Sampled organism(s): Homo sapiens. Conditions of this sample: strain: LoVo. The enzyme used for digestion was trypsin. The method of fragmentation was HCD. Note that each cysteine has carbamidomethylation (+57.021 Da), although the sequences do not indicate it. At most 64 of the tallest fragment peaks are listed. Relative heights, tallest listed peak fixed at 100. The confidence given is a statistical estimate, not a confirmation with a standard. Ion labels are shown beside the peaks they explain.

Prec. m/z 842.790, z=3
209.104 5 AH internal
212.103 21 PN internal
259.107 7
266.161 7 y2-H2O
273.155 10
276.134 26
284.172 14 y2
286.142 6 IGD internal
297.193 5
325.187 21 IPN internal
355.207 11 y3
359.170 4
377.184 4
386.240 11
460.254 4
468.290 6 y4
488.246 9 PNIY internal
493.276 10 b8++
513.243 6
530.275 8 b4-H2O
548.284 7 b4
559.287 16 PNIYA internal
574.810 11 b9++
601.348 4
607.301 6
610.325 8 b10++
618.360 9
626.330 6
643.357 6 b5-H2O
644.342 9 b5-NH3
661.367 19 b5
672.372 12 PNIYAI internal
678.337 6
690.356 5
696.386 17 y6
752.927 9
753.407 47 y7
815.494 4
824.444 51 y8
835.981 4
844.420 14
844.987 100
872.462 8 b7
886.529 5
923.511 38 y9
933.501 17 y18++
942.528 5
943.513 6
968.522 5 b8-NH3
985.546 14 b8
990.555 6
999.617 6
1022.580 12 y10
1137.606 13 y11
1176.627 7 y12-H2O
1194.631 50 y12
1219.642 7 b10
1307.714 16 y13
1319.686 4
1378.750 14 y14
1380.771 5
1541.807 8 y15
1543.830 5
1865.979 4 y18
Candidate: [Carbamyl]-FQTKIPNIYAIGDVVAGPMLAHK (confidence 0.80); else FQTK[Carbamyl]IPNIYAIGDVVAGPMLAHK (confidence 0.20)